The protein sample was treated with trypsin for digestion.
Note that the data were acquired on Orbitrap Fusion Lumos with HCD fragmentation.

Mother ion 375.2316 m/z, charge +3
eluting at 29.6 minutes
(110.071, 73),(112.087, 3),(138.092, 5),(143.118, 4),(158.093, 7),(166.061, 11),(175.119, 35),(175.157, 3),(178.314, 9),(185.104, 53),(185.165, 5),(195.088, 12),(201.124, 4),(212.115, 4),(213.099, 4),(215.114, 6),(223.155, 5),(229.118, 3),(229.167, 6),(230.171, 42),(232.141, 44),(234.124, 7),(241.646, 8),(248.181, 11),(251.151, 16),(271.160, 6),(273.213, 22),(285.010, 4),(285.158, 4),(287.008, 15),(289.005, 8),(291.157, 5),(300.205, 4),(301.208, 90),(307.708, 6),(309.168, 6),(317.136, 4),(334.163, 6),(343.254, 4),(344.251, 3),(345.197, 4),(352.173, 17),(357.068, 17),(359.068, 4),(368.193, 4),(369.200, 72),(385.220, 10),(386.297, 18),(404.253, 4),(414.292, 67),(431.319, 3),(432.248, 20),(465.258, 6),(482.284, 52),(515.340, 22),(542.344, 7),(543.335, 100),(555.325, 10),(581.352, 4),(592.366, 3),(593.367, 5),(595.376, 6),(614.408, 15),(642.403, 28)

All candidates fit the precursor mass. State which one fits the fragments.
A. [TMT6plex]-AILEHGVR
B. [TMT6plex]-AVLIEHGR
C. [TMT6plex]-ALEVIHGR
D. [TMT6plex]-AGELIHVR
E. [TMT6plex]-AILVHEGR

Answer: C
For the b and y ions, the match counts are 3 for A, 5 for B, 11 for C, 2 for D and 4 for E.

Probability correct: 0.99
Peak assignments: 110.071 -> imm H, 112.087 -> imm R-NH3, 158.093 -> y1-NH3, 175.119 -> y1, 185.104 -> y3(2+), 195.088 -> internal-HG, 201.124 -> internal-EV-CO, 215.114 -> y2-NH3, 223.155 -> internal-IH-CO, 229.118 -> internal-EV, 230.171 -> cleaved tag, 232.141 -> y2, 241.646 -> y4(2+), 251.151 -> internal-IH, 273.213 -> a1, 301.208 -> b1, 352.173 -> y3-NH3, 369.200 -> y3, 386.297 -> a2, 414.292 -> b2, 465.258 -> y4-NH3, 482.284 -> y4, 515.340 -> a3, 543.335 -> b3, 581.352 -> y5, 614.408 -> a4, 642.403 -> b4